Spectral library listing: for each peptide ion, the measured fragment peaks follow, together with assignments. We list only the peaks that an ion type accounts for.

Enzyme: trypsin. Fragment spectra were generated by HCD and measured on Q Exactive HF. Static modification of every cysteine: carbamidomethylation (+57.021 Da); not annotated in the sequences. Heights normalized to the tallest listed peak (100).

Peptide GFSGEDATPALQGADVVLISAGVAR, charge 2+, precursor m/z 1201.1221
```
120.080: 12 = imm. F
141.102: 4 = internal PA-CO
169.096: 12 = internal PA
175.118: 17 = y_1
177.101: 5 = a_2
187.071: 7 = internal GE
205.097: 4 = b_2
245.076: 4 = internal ED
246.155: 6 = y_2
270.144: 4 = internal ATP
274.104: 7 = internal SGE
282.180: 5 = internal PAL
288.118: 4 = internal DAT
292.128: 7 = b_3
302.097: 5 = internal GED
389.128: 12 = internal SGED
402.243: 8 = y_4
410.239: 11 = internal PALQ
473.282: 8 = y_5
478.190: 4 = b_5
560.314: 44 = y_6
575.210: 8 = b_6-H2O
593.220: 5 = b_6
646.243: 6 = b_7-H2O
664.256: 5 = b_7
673.398: 17 = y_7
747.290: 21 = b_8-H2O
765.303: 14 = b_8
786.479: 23 = y_8
818.970: 12 = y_17^2+
885.549: 14 = y_9
915.390: 4 = b_10-H2O
984.617: 17 = y_10
1099.642: 10 = y_11
1170.684: 8 = y_12
1227.703: 47 = y_13
1338.734: 12 = y_14-NH3
1355.759: 28 = y_14
1468.840: 15 = y_15
1539.883: 5 = y_16
1619.916: 5 = y_17-NH3
1636.933: 100 = y_17
1737.970: 9 = y_18
```
Estimated probability: 99%

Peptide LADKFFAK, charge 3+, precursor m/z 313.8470
```
101.107: 3 = imm. K
120.080: 32 = imm. F
129.102: 100 = y_1-H2O
130.086: 37 = y_1-NH3
147.112: 36 = y_1
157.133: 10 = a_2
159.076: 10 = internal AD-CO
183.112: 1 = y_3^2+
185.128: 3 = b_2
187.070: 6 = internal AD
191.117: 3 = internal FA-CO
200.138: 6 = y_2-H2O
201.122: 2 = y_2-NH3
218.149: 29 = y_2
219.112: 2 = internal FA
244.128: 7 = internal DK
256.649: 3 = y_4^2+
267.148: 10 = internal FF-CO
295.142: 11 = internal FF
312.179: 7 = y_5-NH3^2+
320.693: 5 = y_5^2+
365.217: 17 = y_3
366.180: 4 = internal FFA
369.694: 2 = y_6-NH3^2+
378.206: 7 = y_6^2+
391.196: 3 = internal DKF
413.724: 4 = y_7^2+
423.237: 2 = internal KFF
462.232: 7 = internal ADKF
494.275: 3 = y_4-H2O
512.285: 22 = y_4
538.263: 2 = internal DKFF
640.378: 6 = y_5
755.405: 5 = y_6
```
Estimated probability: 99%